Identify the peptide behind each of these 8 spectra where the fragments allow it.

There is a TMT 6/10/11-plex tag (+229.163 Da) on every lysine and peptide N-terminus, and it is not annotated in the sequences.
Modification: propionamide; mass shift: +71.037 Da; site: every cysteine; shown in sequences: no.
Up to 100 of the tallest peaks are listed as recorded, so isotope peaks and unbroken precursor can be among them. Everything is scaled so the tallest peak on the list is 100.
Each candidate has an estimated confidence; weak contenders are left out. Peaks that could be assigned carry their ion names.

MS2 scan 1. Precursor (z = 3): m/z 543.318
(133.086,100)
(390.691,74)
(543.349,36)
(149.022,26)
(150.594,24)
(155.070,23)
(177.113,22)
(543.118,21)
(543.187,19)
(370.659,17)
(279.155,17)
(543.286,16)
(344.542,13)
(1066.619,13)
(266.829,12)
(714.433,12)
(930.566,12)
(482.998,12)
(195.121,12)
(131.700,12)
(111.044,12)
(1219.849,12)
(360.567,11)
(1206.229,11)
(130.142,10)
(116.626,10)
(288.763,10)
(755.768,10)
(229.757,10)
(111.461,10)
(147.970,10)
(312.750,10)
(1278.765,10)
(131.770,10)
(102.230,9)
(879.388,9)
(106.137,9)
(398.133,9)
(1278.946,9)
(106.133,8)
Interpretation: none found

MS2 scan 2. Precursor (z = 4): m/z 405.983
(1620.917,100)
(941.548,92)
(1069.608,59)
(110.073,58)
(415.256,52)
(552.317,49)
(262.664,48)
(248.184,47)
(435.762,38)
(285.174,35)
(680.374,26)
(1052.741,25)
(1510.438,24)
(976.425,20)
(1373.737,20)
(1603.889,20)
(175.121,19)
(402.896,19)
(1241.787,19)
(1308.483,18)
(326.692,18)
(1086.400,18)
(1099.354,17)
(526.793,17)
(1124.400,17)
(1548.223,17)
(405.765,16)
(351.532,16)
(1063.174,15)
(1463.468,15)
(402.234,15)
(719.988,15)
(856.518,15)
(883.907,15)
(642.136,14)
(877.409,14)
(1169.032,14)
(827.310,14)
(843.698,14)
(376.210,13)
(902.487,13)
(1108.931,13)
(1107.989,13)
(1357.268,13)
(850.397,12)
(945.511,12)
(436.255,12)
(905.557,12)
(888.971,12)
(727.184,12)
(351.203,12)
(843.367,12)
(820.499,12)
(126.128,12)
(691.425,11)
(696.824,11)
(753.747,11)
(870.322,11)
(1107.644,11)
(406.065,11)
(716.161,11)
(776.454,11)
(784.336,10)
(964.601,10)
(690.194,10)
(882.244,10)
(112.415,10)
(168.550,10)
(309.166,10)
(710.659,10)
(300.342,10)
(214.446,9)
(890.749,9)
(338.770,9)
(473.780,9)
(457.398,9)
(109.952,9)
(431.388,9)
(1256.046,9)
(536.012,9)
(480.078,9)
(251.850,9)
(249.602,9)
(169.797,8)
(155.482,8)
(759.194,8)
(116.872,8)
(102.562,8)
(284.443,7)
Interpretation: unidentified

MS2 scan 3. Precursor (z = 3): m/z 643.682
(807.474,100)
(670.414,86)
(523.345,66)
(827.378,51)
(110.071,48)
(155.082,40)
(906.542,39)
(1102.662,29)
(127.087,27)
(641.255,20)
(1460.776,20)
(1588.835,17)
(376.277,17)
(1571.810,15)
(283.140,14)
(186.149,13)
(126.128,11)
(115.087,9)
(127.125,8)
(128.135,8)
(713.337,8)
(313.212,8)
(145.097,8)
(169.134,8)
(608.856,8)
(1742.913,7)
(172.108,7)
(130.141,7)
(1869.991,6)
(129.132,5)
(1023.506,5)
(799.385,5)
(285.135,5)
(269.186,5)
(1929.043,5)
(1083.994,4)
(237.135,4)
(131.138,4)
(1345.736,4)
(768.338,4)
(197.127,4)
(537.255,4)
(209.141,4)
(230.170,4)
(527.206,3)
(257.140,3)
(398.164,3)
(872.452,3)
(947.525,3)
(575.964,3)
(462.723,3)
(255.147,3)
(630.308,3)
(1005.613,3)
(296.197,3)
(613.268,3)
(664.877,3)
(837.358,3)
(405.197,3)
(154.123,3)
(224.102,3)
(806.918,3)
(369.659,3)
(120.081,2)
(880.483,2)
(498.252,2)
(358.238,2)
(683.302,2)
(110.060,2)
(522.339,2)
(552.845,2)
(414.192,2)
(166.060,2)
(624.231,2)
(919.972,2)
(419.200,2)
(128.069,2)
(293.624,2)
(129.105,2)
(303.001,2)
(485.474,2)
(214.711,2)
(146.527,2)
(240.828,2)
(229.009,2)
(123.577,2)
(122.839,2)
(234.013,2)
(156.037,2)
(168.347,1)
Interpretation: not identified

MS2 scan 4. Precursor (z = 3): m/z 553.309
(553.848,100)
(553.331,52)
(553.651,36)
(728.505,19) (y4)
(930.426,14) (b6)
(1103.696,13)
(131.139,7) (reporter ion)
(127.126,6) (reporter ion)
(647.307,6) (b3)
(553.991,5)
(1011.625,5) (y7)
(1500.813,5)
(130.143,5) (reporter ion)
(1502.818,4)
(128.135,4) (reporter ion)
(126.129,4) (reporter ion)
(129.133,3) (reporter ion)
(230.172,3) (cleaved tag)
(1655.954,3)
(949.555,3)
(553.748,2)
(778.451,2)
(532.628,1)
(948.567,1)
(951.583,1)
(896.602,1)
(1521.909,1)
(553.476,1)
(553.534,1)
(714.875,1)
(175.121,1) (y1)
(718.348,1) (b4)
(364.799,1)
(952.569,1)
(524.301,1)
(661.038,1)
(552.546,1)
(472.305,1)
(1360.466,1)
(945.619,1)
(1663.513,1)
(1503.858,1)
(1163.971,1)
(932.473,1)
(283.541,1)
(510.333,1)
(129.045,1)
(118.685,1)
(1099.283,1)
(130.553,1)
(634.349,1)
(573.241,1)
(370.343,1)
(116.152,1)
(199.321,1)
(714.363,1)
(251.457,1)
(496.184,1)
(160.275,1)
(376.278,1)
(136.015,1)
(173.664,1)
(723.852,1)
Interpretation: CQDAPDPVKR (confidence 0.45)

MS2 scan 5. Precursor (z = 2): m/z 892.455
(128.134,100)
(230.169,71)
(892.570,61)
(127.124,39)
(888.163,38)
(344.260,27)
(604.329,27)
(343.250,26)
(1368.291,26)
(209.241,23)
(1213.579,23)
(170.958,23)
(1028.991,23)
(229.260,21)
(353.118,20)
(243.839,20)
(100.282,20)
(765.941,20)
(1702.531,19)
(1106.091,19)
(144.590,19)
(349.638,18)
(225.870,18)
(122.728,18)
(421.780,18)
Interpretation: no confident match

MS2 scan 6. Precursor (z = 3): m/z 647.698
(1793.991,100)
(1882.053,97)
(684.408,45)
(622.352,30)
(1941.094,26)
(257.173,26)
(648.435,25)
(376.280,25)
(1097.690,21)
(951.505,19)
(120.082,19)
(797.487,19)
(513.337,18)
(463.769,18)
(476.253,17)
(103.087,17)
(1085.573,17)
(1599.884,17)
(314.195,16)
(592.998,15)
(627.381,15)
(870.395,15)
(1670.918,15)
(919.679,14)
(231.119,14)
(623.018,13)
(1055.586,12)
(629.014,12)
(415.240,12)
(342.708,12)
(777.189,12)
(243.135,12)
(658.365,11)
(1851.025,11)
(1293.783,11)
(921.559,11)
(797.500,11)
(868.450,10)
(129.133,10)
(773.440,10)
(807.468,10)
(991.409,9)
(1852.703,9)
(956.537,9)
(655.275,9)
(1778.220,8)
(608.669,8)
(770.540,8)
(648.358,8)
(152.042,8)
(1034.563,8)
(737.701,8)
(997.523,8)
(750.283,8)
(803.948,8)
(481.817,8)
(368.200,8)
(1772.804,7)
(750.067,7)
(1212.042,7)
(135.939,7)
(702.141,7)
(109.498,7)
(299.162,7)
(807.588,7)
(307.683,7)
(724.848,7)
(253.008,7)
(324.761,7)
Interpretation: unidentified

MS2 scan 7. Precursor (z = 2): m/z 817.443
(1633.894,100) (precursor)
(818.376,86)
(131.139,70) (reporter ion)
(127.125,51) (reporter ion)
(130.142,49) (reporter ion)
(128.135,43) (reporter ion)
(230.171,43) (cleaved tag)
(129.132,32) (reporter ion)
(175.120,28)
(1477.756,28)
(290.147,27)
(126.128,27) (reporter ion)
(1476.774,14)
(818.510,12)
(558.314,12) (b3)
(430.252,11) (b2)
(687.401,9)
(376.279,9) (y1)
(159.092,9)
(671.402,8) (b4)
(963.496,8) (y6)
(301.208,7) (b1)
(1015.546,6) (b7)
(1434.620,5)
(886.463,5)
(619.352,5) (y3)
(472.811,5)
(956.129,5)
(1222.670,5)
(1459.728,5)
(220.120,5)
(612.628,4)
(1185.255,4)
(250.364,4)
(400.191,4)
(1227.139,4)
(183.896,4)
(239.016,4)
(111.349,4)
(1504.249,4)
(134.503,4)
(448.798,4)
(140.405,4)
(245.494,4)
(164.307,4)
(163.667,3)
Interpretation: AEQLSQENEK (confidence 0.75)

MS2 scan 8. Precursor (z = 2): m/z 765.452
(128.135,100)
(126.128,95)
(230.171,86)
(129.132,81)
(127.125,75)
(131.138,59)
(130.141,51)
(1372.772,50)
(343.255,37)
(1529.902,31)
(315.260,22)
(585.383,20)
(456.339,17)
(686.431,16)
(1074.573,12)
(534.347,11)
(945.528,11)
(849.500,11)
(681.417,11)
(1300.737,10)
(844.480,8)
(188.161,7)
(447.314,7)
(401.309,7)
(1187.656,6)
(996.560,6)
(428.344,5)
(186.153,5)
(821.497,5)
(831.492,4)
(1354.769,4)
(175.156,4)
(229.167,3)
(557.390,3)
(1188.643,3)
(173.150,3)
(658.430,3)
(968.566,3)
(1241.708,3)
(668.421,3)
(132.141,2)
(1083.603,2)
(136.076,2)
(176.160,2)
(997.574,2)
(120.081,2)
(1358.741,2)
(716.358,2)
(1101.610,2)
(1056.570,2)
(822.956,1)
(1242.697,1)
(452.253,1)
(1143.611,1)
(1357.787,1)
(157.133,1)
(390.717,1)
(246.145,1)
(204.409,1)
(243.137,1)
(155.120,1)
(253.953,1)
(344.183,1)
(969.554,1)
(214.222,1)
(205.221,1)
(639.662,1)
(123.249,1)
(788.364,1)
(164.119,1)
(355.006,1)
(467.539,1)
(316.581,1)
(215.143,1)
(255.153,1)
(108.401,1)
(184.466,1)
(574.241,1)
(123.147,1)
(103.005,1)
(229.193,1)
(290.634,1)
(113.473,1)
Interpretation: no peptide assigned

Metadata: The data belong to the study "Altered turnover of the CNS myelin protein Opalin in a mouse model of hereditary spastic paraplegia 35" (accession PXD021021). Species: Mus musculus. Peptides were produced with trypsin as the protease. Instrument of acquisition: LTQ Orbitrap Velos. Peaks come from MaxQuant's processed lists, in which most multiply charged fragments are given as 1+.